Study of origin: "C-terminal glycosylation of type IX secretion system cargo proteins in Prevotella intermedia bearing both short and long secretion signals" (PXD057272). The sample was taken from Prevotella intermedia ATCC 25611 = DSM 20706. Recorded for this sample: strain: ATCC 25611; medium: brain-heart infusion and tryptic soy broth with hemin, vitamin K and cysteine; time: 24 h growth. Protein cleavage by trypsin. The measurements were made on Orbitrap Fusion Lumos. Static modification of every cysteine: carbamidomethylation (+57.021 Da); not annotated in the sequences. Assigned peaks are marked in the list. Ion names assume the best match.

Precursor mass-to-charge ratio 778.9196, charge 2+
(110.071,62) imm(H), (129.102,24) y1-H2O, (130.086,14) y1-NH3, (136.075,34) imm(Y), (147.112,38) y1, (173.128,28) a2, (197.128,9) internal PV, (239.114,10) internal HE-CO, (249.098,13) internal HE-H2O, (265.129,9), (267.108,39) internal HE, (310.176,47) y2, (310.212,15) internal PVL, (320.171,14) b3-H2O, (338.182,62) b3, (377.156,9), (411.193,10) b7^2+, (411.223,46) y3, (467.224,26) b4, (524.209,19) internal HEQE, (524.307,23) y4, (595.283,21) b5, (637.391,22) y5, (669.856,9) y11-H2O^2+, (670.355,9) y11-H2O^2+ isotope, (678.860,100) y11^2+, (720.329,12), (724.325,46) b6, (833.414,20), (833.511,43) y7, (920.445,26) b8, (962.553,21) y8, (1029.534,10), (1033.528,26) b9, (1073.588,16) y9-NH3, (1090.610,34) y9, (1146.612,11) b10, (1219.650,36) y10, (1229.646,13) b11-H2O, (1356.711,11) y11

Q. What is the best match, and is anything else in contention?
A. TVHEQEPVLLTYK
Match confidence: very high, 99%
Lower-ranked matches: n/a

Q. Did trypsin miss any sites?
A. Count: 0.

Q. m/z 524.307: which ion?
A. m/z 524.307 is y4: the last 4 residues (LTYK), charge 1+.

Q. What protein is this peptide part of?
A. Aerotolerance regulator BatD (CTM59_10250, A0A2M8TKN8), residues 168 to 180 (not unique: other genes encoding it, 13).